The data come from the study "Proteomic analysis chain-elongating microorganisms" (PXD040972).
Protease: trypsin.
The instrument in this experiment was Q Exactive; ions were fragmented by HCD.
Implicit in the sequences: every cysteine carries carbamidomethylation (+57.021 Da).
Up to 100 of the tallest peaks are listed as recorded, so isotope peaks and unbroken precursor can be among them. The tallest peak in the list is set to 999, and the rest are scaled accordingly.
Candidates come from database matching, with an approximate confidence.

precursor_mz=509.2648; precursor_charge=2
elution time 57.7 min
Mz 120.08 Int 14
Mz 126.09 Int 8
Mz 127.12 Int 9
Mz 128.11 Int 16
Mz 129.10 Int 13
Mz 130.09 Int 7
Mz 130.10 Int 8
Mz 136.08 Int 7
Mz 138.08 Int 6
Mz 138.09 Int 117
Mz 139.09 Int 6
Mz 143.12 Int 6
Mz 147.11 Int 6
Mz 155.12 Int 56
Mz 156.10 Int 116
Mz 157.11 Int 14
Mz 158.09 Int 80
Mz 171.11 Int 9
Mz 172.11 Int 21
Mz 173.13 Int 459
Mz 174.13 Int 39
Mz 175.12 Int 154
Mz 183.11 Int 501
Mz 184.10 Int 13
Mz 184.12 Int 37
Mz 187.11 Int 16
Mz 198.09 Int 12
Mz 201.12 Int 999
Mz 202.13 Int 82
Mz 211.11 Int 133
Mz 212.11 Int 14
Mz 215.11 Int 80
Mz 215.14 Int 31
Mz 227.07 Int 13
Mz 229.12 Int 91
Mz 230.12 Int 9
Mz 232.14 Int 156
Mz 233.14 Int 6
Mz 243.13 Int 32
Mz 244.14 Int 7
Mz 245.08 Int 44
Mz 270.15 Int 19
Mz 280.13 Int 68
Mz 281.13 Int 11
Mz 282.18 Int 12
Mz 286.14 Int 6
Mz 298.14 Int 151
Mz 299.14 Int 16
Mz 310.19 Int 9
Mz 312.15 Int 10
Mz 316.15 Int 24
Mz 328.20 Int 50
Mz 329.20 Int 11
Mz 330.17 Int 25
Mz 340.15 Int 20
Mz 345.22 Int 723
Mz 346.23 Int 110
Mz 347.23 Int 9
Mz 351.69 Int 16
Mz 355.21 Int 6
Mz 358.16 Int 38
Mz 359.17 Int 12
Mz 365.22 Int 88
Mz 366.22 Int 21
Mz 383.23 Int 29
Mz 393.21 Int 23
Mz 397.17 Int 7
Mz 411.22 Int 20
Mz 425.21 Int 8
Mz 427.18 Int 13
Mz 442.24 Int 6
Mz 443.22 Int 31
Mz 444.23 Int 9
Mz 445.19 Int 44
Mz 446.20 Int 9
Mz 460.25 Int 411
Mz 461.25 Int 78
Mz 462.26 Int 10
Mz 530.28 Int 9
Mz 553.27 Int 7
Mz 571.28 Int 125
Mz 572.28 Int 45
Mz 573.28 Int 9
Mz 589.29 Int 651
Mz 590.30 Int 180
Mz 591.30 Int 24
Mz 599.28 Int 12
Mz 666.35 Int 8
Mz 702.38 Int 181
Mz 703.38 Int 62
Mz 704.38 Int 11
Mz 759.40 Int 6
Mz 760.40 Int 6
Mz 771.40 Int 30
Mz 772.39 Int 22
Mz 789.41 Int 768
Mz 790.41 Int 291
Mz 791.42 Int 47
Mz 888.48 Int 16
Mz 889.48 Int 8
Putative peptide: EVSLEDLGR
Conf.: 0.99
Lower-ranked matches: none
Chemical formula: C42H72N12O17
Monoisotopic mass: 1016.5138 Da
Matched intensity: 77%
Neutral mass: 1016.515 Da
Peak assignments:
- a_2, 201.12
- y_7, 789.41
- y_3, 345.22
- y_5, 589.29
- y_4, 460.25
- y_7 M+1, 790.41
- y_6, 702.38
- y_5 M+1, 590.30
- y_2, 232.14
- y_1, 175.12
- b_3-H2O, 298.14
- b_2-H2O, 211.11
- y_5-H2O, 571.28
- y_3 M+1, 346.23
- b_2, 229.12
- a_2 M+1, 202.13
- y_1-NH3, 158.09
- y_2-NH3, 215.11
- y_4 M+1, 461.25
- y_6 M+1, 703.38
- y_3-NH3, 328.20
- y_7 M+2, 791.42
- ED internal, 245.08
- SLED internal, 445.19
- LED internal, 358.16
- LE internal, 243.13
- LE-CO internal, 215.14
- y_4-NH3, 443.22
- y_7-H2O, 771.40
- SLE internal, 330.17
- b_3, 316.15
- y_5 M+2, 591.30
- b_4-H2O, 411.22
- LED-H2O internal, 340.15
- VS internal, 187.11
- b_3-H2O M+1, 299.14
- y_6²⁺, 351.69
- y_8, 888.48
- y_1-H2O, 157.11
- b_2-H2O M+1, 212.11
- ED-H2O internal, 227.07
- LED internal M+1, 359.17
- y_6 M+2, 704.38
- y_3-NH3 M+1, 329.20
- SLE-H2O internal, 312.15
- y_4 M+2, 462.26
- SLED internal M+1, 446.20
- y_3 M+2, 347.23
- b_2 M+1, 230.12
- LG internal, 171.11
- y_4-NH3 M+1, 444.23
- y_8 M+1, 889.48
- LE internal M+1, 244.14
- y_4-H2O, 442.24
- LG-CO internal, 143.12
- DLG internal, 286.14
- y_2 M+1, 233.14